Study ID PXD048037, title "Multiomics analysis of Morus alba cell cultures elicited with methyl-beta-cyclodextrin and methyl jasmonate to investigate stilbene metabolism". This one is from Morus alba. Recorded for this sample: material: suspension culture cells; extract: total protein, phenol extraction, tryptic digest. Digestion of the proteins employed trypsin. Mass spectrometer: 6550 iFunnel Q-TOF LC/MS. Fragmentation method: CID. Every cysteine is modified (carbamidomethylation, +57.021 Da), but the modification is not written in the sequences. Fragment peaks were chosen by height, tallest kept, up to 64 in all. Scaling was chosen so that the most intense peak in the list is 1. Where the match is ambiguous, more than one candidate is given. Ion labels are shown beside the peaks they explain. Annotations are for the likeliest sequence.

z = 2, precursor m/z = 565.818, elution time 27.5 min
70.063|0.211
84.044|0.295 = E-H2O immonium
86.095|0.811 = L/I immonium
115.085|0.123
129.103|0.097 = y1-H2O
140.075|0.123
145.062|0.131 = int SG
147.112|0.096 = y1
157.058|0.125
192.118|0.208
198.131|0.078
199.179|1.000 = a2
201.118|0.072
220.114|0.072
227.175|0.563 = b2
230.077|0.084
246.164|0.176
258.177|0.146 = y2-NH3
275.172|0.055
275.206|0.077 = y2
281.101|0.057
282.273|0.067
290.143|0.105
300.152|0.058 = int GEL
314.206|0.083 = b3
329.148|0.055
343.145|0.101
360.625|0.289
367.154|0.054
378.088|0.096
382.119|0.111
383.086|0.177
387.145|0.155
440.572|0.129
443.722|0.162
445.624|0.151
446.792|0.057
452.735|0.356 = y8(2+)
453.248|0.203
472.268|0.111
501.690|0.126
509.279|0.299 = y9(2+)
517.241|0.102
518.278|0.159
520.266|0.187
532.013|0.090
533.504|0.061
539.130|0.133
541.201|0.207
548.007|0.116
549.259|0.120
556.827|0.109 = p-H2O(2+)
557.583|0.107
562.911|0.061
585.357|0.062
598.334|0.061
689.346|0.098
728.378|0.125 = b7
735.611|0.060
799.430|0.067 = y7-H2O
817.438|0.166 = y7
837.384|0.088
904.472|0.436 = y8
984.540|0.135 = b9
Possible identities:
* LISGELDQKK	90%
Modified residues: none; Elemental formula: C49H87N13O17; Calculated mass: 1129.6343 Da; Share of listed intensity explained: 49%; Bond coverage: 6 of 9; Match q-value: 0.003